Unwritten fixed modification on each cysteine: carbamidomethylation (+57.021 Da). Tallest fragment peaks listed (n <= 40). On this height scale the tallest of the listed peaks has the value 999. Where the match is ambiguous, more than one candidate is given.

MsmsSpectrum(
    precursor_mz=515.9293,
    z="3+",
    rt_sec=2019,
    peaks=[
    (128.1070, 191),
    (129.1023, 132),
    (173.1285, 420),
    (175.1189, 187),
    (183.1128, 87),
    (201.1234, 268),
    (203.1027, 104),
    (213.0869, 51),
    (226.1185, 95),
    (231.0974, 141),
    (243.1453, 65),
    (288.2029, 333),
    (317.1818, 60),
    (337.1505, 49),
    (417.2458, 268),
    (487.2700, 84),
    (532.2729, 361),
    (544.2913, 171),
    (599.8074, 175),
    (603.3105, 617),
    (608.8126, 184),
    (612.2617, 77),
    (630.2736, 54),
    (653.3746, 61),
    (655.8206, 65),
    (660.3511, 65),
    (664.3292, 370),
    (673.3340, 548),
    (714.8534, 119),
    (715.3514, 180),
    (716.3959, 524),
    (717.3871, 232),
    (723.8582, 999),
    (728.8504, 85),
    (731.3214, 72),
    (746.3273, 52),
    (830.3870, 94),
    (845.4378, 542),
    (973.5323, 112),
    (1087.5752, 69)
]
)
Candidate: VTEENKELAN[+0.9840]ELR
Confidence in the match: 99%
Runners-up: none
Mods: deamidation on N10
Molecular formula: C64H108N18O26
Bonds covered: 12 of 12
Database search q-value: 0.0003
Protein's organism: Homo sapiens
Precursor neutral mass: 1544.766 Da
Peak annotations: 173.1285 = a2, 175.1189 = y1, 183.1128 = b2-18, 201.1234 = b2, 203.1027 = internal TE-28, 213.0869 = internal TE-18, 231.0974 = internal TE, 243.1453 = internal NK, 288.2029 = y2, 417.2458 = y3, 487.2700 = y8(2+), 532.2729 = y4, 544.2913 = y9(2+), 599.8074 = y10-18(2+), 603.3105 = y5, 608.8126 = y10(2+), 664.3292 = y11-18(2+), 673.3340 = y11(2+), 714.8534 = y12-18(2+), 715.3514 = y12-17(2+), 716.3959 = y6, 723.8582 = y12(2+), 830.3870 = b7, 845.4378 = y7, 973.5323 = y8, 1087.5752 = y9

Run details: The sample was obtained from Homo sapiens. The proteins had been digested by trypsin. MS/MS on Orbitrap Fusion Lumos, fragmentation by HCD.